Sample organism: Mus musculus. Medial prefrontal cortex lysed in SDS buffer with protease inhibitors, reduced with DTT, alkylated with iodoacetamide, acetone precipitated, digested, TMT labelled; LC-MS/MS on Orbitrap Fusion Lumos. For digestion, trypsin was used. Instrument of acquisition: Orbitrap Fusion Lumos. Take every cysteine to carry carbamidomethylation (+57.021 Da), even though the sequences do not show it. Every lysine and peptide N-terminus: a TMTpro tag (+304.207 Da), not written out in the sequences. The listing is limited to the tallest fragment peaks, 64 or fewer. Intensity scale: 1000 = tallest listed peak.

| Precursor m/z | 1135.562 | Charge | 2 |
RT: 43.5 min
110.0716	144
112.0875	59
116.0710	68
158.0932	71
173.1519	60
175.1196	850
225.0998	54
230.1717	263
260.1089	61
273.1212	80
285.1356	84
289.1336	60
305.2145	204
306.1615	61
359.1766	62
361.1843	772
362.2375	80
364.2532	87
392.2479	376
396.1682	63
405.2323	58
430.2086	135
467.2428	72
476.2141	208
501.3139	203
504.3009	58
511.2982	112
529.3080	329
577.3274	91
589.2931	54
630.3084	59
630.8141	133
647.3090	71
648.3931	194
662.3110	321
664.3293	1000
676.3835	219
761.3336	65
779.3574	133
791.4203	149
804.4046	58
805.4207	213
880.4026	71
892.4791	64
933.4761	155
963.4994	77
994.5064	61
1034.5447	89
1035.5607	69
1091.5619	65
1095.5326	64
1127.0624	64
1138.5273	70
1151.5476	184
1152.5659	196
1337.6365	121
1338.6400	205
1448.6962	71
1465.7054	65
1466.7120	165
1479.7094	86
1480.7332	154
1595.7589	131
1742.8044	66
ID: SHFEQWGTLTDCVVMR (prob. 99%)
Monoisotopic mass: 2269.0944 Da
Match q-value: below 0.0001
Protein match: Heterogeneous nuclear ribonucleoprotein A1 (Hnrnpa1, P49312)
Location: 32-47
Organism: Mus musculus
Order taken from the database: G7-L9
Explained peaks:
110.0716	144 "imm. H"
112.0875	59 "imm. R-NH3"
116.0710	68 "unassigned"
158.0932	71 "y1-NH3"
173.1519	60 "unassigned"
175.1196	850 "y1"
225.0998	54 "unassigned"
230.1717	263 "unassigned"
260.1089	61 "int CV"
273.1212	80 "unassigned"
285.1356	84 "int HF"
289.1336	60 "y2-NH3"
305.2145	204 "whole tag"
306.1615	61 "y2"
359.1766	62 "int CVV"
361.1843	772 "unassigned"
362.2375	80 "unassigned"
364.2532	87 "a1"
392.2479	376 "b1"
396.1682	63 "unassigned"
405.2323	58 "y3"
430.2086	135 "unassigned"
467.2428	72 "unassigned"
476.2141	208 "unassigned"
501.3139	203 "a2"
504.3009	58 "y4"
511.2982	112 "b2-H2O"
529.3080	329 "b2"
577.3274	91 "unassigned"
589.2931	54 "unassigned"
630.3084	59 "b8-H2O 2+"
630.8141	133 "b8-NH3 2+"
647.3090	71 "y5-NH3"
648.3931	194 "unassigned"
662.3110	321 "unassigned"
664.3293	1000 "y5"
676.3835	219 "b3"
761.3336	65 "y6-H2O"
779.3574	133 "y6"
791.4203	149 "unassigned"
804.4046	58 "unassigned"
805.4207	213 "b4"
880.4026	71 "y7"
892.4791	64 "unassigned"
933.4761	155 "b5"
963.4994	77 "unassigned"
994.5064	61 "unassigned"
1034.5447	89 "unassigned"
1035.5607	69 "unassigned"
1091.5619	65 "unassigned"
1095.5326	64 "unassigned"
1127.0624	64 "prec-NH3 2+"
1138.5273	70 "unassigned"
1151.5476	184 "y10"
1152.5659	196 "unassigned"
1337.6365	121 "y11"
1338.6400	205 "unassigned"
1448.6962	71 "unassigned"
1465.7054	65 "y12"
1466.7120	165 "unassigned"
1479.7094	86 "unassigned"
1480.7332	154 "unassigned"
1595.7589	131 "unassigned"
1742.8044	66 "unassigned"
Probable co-eluting peptide: GTGGVDTAAVGGVFDVSNADR (2+, m/z 1135.07): y3 361.18, b4 577.33, b6 791.42, b7 892.48, b9 1034.54